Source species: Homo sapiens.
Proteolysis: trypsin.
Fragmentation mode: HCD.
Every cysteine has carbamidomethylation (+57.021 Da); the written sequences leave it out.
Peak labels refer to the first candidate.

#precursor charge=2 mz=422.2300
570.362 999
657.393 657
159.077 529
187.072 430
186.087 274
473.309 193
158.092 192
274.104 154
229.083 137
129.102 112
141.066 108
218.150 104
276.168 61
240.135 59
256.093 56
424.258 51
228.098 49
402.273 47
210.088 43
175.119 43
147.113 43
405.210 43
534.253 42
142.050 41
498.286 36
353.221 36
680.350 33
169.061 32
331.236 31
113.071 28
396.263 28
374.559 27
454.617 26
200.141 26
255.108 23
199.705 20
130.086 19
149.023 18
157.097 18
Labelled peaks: 147.11 = y1; 218.15 = y2; 331.24 = y3; 402.27 = y4; 473.31 = y5; 570.36 = y6; 657.39 = y7; 187.07 = b2; 274.10 = b3; 129.10 = y1-H2O; 130.09 = y1-NH3; 200.14 = y2-H2O; 169.06 = b2-H2O; 256.09 = b3-H2O; 159.08 = a2; 240.14 = int. PAA; 353.22 = int. PAAL; 424.26 = int. PAALA
Peptide candidates:
- N(deam)ASPAALAK (probable, 90%)
Mods: deamidation on N1
Calculated mass: 842.4498 Da
Share of listed intensity explained: 73%
Observed mass: 842.445 Da
Residues whose order the peaks leave open: N1-A2